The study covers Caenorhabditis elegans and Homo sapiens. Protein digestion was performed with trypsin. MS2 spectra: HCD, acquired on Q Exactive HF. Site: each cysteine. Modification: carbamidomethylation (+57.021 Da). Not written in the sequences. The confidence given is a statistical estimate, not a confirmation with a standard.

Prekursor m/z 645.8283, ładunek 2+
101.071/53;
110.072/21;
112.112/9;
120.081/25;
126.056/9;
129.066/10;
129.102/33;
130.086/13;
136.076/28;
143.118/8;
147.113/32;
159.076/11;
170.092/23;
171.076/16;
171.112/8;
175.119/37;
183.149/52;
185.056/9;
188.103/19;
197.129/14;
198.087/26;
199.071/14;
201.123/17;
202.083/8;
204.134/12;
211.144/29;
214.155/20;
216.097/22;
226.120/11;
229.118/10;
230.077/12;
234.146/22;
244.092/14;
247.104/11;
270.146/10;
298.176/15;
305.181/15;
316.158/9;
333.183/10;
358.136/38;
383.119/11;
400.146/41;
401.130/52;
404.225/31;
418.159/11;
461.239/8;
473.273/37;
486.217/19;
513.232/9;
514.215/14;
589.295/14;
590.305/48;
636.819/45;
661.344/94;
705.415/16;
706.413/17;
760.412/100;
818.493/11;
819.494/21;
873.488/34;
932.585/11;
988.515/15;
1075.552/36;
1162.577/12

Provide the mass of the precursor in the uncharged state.
1289.642 Da = 2 × (m/z − 1.00728).

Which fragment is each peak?
760.412	y7
661.344	y6
101.071	a1
401.130	b4-NH3
590.305	y5
636.819	precursor-H2O++
400.146	b4-H2O
175.119	y1
1075.552	y10
873.488	y8
404.225	y4
198.087	b2-H2O
216.097	b2
188.103	a2
201.123	DI-CO internal
988.515	y9
514.215	b5-NH3
199.071	b2-NH3
1162.577	y11
418.159	b4
159.076	AS internal
333.183	y3
229.118	DI internal
513.232	b5-H2O
316.158	y3-NH3
171.112	VA internal
143.118	VA-CO internal

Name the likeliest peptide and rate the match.
QSSDIVAWASAR
Conf.: very strong
Alternative assignments: none close

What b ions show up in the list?
b2 and b4.

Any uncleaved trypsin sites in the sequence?
There are none.

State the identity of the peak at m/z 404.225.
m/z 404.225 = y4; the last 4 residues (ASAR), charge 1+.

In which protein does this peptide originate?
Protein disulfide-isomerase A6 homolog (pdi-6, Q11067, Caenorhabditis elegans), residues 260 to 271.